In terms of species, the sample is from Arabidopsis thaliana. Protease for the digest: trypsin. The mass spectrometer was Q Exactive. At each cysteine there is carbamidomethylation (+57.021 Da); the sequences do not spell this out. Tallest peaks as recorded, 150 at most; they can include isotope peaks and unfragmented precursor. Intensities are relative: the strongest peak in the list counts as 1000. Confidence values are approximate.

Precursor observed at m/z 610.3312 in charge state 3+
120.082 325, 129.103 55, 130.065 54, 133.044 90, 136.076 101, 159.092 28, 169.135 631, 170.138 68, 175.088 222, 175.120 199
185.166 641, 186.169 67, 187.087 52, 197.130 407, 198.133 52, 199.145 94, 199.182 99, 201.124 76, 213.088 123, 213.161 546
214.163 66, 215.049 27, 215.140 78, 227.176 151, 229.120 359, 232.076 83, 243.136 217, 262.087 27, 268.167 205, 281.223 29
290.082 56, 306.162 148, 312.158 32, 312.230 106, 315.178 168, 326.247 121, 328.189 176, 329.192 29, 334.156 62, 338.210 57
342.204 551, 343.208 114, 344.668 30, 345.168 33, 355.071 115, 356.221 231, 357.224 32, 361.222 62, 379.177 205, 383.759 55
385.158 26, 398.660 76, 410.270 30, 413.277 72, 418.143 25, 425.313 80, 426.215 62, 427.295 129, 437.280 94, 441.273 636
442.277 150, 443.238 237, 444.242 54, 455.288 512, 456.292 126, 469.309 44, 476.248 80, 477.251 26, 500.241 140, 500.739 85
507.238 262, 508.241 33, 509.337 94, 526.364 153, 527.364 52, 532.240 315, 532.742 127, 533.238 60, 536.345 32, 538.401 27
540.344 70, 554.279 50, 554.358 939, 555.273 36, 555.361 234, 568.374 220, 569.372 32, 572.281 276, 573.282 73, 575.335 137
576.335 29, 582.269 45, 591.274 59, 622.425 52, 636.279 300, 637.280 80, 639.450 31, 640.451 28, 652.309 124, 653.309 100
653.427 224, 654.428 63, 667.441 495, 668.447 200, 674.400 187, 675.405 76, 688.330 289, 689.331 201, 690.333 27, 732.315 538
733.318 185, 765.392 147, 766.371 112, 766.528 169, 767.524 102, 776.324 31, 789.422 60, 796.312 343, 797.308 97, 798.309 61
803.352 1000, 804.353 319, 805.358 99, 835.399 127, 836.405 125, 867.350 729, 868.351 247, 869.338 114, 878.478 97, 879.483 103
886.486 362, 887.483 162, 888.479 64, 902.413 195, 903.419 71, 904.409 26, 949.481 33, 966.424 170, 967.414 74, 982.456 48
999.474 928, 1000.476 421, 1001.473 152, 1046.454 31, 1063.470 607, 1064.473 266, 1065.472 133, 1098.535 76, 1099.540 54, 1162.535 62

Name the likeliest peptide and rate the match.
  IVVELIVPVACEQGM[+15.9949]R, 0.99

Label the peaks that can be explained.
imm. C(cam) (133.044), y1 (175.120), a2 (185.166), a2 isotope (186.169), b2 (213.161), b2 isotope (214.163), internal PVA (268.167), b3 (312.230), y3-CH4SO (315.178), internal LIV (326.247), internal VVE (328.189), internal VVE isotope (329.192), internal ELI-H2O (338.210), internal VEL (342.204), internal VEL isotope (343.208), internal ELI (356.221), internal ELI isotope (357.224), y3 (379.177), y6 2+ (398.660), a4 (413.277), internal CEQ (418.143), b4 (441.273), b4 isotope (442.277), y4-CH4SO (443.238), y4-CH4SO isotope (444.242), internal VELI (455.288), internal VELI isotope (456.292), y9-CH4SO 2+ (500.241), y9-CH4SO 2+ isotope (500.739), y4 (507.238), y4 isotope (508.241), a5 (526.364), a5 isotope (527.364), y9 2+ (532.240), y9 2+ isotope (532.742), b5-H2O (536.345), b5 (554.358), b5 isotope (555.361), y5-CH4SO (572.281), y5-CH4SO isotope (573.282), y5 (636.279), y5 isotope (637.280), a6 (639.450), b6 (667.441), b6 isotope (668.447), y6-CH4SO (732.315), y6-CH4SO isotope (733.318), y6 (796.312), y7-CH4SO (803.352), y7-CH4SO isotope (804.353), y7-CH4SO 2nd isotope (805.358), y7 (867.350), y7 isotope (868.351), y8 (966.424), y9-CH4SO (999.474), y9-CH4SO isotope (1000.476), y9-CH4SO 2nd isotope (1001.473), y9-NH3 (1046.454), y9 (1063.470), y9 isotope (1064.473), y9 2nd isotope (1065.472), y10-CH4SO (1098.535), y10-CH4SO isotope (1099.540), y10 (1162.535)

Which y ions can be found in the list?
y1, y3, y4, y5, y6, y7, y8, y9 and y10.

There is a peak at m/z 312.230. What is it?
The peak at m/z 312.230 comes from b3, that is, the first 3 residues (IVV), charge 1+.